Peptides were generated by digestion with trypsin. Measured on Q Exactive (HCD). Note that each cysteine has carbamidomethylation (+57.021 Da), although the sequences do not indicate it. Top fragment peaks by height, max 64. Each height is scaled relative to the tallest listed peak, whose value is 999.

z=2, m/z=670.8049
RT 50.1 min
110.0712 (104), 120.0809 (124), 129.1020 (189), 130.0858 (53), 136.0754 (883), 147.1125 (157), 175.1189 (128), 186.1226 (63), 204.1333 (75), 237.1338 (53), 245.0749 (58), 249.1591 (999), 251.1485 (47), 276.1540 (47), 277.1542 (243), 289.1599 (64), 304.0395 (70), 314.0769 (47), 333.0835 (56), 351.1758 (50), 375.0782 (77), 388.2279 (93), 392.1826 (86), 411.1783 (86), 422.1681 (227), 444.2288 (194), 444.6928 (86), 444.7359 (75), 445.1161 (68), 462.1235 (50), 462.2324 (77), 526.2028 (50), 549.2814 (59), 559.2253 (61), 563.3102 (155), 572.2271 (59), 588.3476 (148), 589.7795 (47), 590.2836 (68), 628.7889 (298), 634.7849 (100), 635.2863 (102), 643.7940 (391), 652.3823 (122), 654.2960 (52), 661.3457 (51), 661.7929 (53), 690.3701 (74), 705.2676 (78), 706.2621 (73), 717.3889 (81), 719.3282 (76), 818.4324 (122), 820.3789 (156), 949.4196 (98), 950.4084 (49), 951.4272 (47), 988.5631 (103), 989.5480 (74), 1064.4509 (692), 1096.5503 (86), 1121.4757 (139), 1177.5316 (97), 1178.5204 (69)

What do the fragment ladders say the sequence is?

Precursor m/z 670.8049 at 2+ works out to 1339.595 Da neutral mass.

y series read C-terminus first; origin at water plus a proton (19.018):
y1 147.1125: +128.0947 = K
y2 276.1540: +129.0415 = E
y3 462.2324: +186.0784 = W
y4 590.2836: +128.0512 = Q
y5 719.3282: +129.0446 = E
y6 820.3789: +101.0507 = T
y7 949.4196: +129.0407 = E
y8 1064.4509: +115.0313 = D
y9 1177.5316: +113.0807 = L/I
Going from the last y ion to the whole peptide (MH+): 163.07 = Y

Here is the b series, read from the N-terminus and starting from a proton (1.007):
b2 277.1542: +276.1469 = maybe L/I + Y; order not shown
b3 392.1826: +115.0284 = D

matched_peptide = YLDETEQWEK; calculated_mass = 1339.593 Da. These steps cannot tell L from I.

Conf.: firm, 99%
Annotation:
y1-18	129.1020
y1-17	130.0858
imm(Y)	136.0754
y1	147.1125
internal DE	245.0749
a2	249.1591
y2	276.1540
b2	277.1542
b3	392.1826
y3-18	444.2288
y3	462.2324
y4	590.2836
precursor-18^2+	661.7929
y5	719.3282
y6	820.3789
y7	949.4196
y8	1064.4509
y9	1177.5316